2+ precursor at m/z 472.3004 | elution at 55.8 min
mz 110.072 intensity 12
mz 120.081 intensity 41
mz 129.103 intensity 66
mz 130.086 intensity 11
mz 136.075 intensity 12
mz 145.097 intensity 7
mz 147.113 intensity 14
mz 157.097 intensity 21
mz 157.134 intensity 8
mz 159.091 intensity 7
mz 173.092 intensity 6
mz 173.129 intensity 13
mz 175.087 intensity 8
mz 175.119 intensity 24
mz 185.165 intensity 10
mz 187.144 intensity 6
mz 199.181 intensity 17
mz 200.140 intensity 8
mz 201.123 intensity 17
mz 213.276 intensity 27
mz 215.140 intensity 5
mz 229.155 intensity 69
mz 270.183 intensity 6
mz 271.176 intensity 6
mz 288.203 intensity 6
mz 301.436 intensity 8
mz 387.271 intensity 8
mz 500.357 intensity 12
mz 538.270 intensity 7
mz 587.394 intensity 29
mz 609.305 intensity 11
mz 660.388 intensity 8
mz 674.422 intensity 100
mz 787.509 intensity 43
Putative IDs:
1. GVISSLVLR 0.99
Molecular formula: C42H78N12O12
Calculated monoisotopic mass: 942.5862 Da
Error: +0.0 ppm
Intensity explained: 54%
Bond coverage: 7 of 8
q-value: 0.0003
Taxon: Danio rerio
Observed mass: 942.586 Da
Residues the ladder does not order: G1-V2
Annotation: 175.119 y1 | 288.203 y2 | 387.271 y3 | 500.357 y4 | 587.394 y5 | 674.422 y6 | 787.509 y7 | 157.097 b2 | 270.183 b3 | 271.176 y2-NH3 | 129.103 a2 | 173.129 internal-IS-CO | 201.123 internal-IS

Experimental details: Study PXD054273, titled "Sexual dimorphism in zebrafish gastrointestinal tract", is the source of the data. The origin of the sample is Danio rerio. The digest was prepared with trypsin. MS/MS on Q Exactive HF, fragmentation by HCD.